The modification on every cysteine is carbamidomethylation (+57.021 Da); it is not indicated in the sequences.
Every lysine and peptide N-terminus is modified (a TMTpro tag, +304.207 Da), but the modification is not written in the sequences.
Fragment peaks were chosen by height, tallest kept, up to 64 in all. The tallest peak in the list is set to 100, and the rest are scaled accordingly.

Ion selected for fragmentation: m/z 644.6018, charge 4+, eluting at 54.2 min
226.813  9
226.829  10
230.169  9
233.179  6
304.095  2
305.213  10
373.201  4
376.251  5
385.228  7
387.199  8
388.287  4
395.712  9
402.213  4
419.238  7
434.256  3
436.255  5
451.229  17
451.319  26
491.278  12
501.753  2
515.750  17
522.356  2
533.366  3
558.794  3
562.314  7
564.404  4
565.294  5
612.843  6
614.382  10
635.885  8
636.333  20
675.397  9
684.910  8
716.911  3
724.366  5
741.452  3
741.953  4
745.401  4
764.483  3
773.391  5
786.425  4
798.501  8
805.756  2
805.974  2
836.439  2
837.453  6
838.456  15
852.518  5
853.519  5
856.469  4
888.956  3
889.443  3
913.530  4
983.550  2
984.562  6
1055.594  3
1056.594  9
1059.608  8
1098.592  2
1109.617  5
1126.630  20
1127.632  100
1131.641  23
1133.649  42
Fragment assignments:
451.319: y1 +K
716.911: y7 2+
434.256: b1 +E
565.294: b2 +M
636.333: b3 +A
773.391: b4 +H
387.199: b4 2+
451.229: b5 2+ +Q
515.750: b6 2+ +E
684.910: y7-CH4SO 2+
745.401: a4
305.213: tag ion
Call: EMAHQELGM(+15.99)DVMKK, 0.55; else EMAHQELGMDVM(+15.99)KK, 0.45
The site of the modification is ambiguous.
Protein: Translation initiation factor IF-3 (infC, Q6MMK9)
Residues: 102-115
Protein's organism: Bdellovibrio bacteriovorus
Observed mass: 2574.378 Da

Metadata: This sample is of Bdellovibrio bacteriovorus HD100 origin. Recorded for this sample: strain: HD100 and K-12 MG1655; material: cell pellet; genotype: wild type; medium: Ca/HEPES buffer. enzyme=trypsin. Analysis was carried out on Orbitrap Fusion Lumos.